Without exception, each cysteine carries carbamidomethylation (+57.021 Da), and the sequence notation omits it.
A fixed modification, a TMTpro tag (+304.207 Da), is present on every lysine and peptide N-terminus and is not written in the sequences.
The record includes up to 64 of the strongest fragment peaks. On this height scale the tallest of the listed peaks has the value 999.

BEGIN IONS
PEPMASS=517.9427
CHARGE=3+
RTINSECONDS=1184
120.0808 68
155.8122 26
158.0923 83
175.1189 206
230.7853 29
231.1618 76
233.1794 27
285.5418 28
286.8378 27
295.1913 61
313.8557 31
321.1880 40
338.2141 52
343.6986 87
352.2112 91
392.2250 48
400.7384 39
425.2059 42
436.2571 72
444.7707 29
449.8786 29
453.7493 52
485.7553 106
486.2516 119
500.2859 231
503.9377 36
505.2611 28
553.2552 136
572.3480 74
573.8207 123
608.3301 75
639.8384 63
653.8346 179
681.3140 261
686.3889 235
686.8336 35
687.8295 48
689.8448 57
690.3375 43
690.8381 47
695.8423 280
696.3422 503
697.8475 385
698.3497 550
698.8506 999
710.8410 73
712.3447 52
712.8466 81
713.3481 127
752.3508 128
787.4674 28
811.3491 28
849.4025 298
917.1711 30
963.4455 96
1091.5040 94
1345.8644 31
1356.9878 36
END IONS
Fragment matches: 175.12 is y1 +R | 553.26 is y4 +FCA | 681.31 is y5 +Q | 752.35 is y6 +A | 849.40 is y7 +P | 425.21 is y7++ | 963.45 is y8 +N | 1091.50 is y9 +Q | 231.16 is b1++ +R | 295.19 is b2++ +Q | 352.21 is b3++ +N | 400.74 is b4++ +P | 436.26 is b5++ +A | 500.29 is b6++ +Q | 573.82 is b7++ +F | 653.83 is b8++ +C | 158.09 is y1-NH3 | 572.35 is b2-NH3 | 686.39 is b3-NH3 | 343.70 is b3-NH3++ | 392.23 is b4-NH3++ | 120.08 is immonium F
Assignment: RQNPAQFCAR (confidence 99%)
Mass error: +0.1 ppm; Matched intensity: 39%; Bond coverage: 9 of 9; Source protein: Reticulophagy regulator 2 (Retreg2, Q6NS82); Protein's organism: Mus musculus; Measured neutral mass: 1550.806 Da; Order not shown by the fragments: none

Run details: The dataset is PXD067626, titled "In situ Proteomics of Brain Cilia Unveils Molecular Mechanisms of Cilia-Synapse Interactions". The sample material stems from Mus musculus. Conditions of this sample: extract: streptavidin-enriched biotinylated proteins; fraction: fraction 11. The protein sample was treated with trypsin for digestion. Fragmentation was carried out by HCD.